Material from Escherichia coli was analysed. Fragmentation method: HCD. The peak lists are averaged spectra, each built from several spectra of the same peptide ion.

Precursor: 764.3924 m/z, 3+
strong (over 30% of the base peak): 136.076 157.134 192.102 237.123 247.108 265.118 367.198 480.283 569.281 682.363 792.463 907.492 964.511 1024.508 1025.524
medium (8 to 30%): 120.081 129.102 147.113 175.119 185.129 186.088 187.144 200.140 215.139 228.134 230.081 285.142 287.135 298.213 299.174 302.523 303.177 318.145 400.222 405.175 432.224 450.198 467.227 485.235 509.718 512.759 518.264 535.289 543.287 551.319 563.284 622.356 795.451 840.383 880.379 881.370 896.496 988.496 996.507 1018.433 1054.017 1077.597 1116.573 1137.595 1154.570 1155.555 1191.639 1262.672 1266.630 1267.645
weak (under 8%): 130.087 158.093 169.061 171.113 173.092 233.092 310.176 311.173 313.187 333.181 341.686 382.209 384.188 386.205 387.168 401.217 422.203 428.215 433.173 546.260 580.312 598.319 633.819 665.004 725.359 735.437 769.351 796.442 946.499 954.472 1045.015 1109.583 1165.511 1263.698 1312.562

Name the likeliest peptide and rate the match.
ALDSRPPSEALEETLLHEQR
How sure: firm

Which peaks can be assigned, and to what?
569.281 -> y4+, 682.363 -> y5+, 157.134 -> a2+, 1024.508 -> b10+, 1025.524 -> y8+, 175.119 -> y1+, 303.177 -> y2+, 896.496 -> y7+, 185.129 -> b2+, 795.451 -> y6+, 1154.570 -> y9+, 285.142 -> y4++, 1137.595 -> b11+, 432.224 -> y3+, 543.287 -> b5+, 1155.555 -> y9+ 13C, 996.507 -> y17++, 1054.017 -> y18++, 1267.645 -> y10+, 1266.630 -> b12+, 512.759 -> b10++, 725.359 -> y12-H2O++, 796.442 -> y6+ 13C, 341.686 -> y5++, 1109.583 -> a11+, 633.819 -> b12++, 158.093 -> y1-NH3+, 1045.015 -> y18-H2O++

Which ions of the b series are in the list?
b2, b5, b10, b11 and b12.

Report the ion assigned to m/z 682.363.
m/z 682.363 = y5+; the last 5 residues (LHEQR), charge 1+.

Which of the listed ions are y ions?
y1, y2, y3, y4, y5, y6, y7, y8, y9, y10, y17 and y18.